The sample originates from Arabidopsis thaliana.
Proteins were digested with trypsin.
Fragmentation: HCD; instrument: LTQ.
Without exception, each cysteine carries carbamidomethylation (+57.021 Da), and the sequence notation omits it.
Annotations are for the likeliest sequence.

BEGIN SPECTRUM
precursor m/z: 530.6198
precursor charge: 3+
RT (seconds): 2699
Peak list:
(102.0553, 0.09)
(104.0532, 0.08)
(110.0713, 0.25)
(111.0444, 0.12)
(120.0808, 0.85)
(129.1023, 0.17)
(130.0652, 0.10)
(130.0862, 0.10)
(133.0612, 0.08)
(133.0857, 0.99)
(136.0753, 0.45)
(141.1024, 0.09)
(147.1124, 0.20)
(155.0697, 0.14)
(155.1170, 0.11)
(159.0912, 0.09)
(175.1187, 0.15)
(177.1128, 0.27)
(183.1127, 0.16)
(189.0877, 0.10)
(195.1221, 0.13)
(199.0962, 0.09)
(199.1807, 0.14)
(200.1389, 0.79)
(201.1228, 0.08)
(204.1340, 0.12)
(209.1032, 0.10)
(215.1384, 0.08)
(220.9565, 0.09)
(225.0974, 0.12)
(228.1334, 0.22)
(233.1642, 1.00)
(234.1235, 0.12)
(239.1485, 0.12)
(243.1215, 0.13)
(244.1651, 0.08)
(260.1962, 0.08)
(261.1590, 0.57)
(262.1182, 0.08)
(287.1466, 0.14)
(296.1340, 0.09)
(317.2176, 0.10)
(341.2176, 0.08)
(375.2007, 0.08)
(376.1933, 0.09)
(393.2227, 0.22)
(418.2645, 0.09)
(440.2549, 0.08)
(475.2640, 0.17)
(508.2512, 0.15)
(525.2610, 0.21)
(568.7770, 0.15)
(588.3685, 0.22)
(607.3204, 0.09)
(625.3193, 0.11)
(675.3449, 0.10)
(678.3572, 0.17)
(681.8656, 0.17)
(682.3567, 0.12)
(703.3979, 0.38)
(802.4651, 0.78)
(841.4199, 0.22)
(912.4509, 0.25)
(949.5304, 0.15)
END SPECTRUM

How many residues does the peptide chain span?
Residue count: 14.

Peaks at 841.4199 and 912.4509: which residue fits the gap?
The match is alanine (A): gap 71.0310, residue mass 71.0371.

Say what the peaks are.
immonium H (110.0713); immonium F (120.0808); immonium Y (136.0753); y1 (175.1187); a2 (200.1389); b2 (228.1334); SHA internal (296.1340); b3 (341.2176); y3-NH3 (376.1933); y3 (393.2227); y4 (508.2512); y9^2+ (525.2610); y10^2+ (568.7770); y5 (607.3204); y11^2+ (625.3193); y6 (678.3572); y12^2+ (681.8656); y7 (841.4199); y8 (912.4509)

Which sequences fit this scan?
NLLLSHAYAVDAFR (confidence 99%)

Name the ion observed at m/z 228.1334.
The peak at m/z 228.1334 is assigned to b2, which represents the first 2 residues (NL), charge 1+.

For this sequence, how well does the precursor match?
Theoretical m/z = 530.6193, thus error = +0.9 ppm.

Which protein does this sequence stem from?
Beta-D-glucopyranosyl abscisate beta-glucosidase (BGLU18, Q9SE50), residues 252 to 265; the same sequence is also encoded elsewhere (other genes: 2).